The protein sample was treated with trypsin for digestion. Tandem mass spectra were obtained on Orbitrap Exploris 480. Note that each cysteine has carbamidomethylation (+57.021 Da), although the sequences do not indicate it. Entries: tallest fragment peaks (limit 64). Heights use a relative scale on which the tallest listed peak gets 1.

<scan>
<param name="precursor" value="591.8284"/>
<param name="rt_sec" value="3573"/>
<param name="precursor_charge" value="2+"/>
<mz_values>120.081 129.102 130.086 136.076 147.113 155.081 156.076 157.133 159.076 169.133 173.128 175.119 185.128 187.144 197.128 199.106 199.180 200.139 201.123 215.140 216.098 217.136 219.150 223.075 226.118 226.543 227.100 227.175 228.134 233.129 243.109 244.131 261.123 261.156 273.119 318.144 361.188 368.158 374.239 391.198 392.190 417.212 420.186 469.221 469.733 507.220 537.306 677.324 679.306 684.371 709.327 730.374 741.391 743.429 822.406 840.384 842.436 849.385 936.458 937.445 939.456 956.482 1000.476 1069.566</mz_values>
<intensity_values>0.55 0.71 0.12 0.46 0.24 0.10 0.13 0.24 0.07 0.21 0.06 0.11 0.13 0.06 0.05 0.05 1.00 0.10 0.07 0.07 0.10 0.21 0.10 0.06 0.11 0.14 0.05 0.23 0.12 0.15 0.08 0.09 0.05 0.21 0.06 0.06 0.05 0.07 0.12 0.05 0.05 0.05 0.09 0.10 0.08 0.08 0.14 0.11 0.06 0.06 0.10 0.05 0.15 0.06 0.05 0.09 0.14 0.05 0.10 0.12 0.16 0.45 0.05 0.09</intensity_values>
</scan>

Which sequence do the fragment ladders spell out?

With m/z 591.8284 and charge 2+, the precursor has a neutral mass of 1181.642 Da.

y series, reading in from the C-terminus, initial value water plus a proton (19.018):
y1 147.113: +128.095 = K
y2 261.156: +114.043 = N
y3 374.239: +113.083 = L/I
y4 537.306: +163.067 = Y
y5 684.371: +147.065 = F
y6 741.391: +57.020 = G
y7 842.436: +101.045 = T
y8 956.482: +114.046 = N
y9 1069.566: +113.084 = L/I
Last y ion to MH+: 113.08 = L/I

We match the spectrum to IINTGFYLNK, calculated mass 1181.644 Da. These steps cannot tell L from I.

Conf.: 99%
Explained peaks:
- 147.113: y1
- 261.156: y2
- 374.239: y3
- 537.306: y4
- 684.371: y5
- 741.391: y6
- 842.436: y7
- 956.482: y8
- 1069.566: y9
- 227.175: b2
- 129.102: y1-H2O
- 130.086: y1-NH3
- 244.131: y2-NH3
- 939.456: y8-NH3
- 199.180: a2
- 159.076: int(TG)
- 200.139: int(IN-CO)
- 216.098: int(NT)
- 228.134: int(IN)
- 273.119: int(NTG)
- 368.158: int(GFY)
- 391.198: int(YLN)
- 420.186: int(NTGF)
- 120.081: F immonium
- 136.076: Y immonium